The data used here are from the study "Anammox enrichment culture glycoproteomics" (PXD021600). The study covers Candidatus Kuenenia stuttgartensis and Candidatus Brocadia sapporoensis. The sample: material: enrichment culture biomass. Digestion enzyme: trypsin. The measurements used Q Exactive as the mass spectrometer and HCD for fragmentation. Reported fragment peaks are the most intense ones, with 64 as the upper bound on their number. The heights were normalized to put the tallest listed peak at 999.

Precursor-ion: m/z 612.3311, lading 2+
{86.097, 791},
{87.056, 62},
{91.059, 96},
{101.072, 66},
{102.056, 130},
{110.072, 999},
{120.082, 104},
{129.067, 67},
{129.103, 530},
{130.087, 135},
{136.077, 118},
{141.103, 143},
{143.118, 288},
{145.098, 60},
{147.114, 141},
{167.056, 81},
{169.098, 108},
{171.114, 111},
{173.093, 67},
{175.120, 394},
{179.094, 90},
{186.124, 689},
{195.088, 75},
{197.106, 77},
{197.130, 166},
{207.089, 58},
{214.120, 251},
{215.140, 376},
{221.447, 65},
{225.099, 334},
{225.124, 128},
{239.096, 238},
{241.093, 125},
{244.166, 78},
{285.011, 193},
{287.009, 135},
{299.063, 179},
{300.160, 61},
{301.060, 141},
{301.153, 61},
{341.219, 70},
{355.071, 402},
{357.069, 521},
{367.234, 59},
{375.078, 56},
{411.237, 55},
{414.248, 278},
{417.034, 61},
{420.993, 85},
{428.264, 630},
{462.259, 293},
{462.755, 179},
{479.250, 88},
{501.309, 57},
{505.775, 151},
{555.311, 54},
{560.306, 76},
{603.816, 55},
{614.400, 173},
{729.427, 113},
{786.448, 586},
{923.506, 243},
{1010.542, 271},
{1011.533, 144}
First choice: NVSHGDIK[+27.9949]AVR
ID confidence: 85%
Runners-up: something unlisted (15%)
Modifications: formylation on K8; Theoretical neutral mass: 1222.6418 Da; Precursor error: +4.7 ppm; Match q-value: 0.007; Protein match: Hydrazine synthase subunit alpha (kuste2861, Q1Q0T2); Residues: 480-490; Neutral mass: 1222.648 Da; Residues the ladder does not order: I7-V10
Peak annotations: 175.12 y1; 614.40 y5; 729.43 y6; 786.45 y7; 923.51 y8; 462.26 y8^2; 1010.54 y9; 505.78 y9^2; 555.31 y10^2; 214.12 b2; 301.15 b3; 87.06 a1; 186.12 a2; 603.82 p-NH3^2; 143.12 AV-CO internal; 171.11 AV internal; 195.09 HG internal; 197.11 SH-CO internal; 207.09 SH-H2O internal; 225.10 SH internal; 341.22 IK[+27.9949]A internal; 86.10 Imm-L/I; 110.07 Imm-H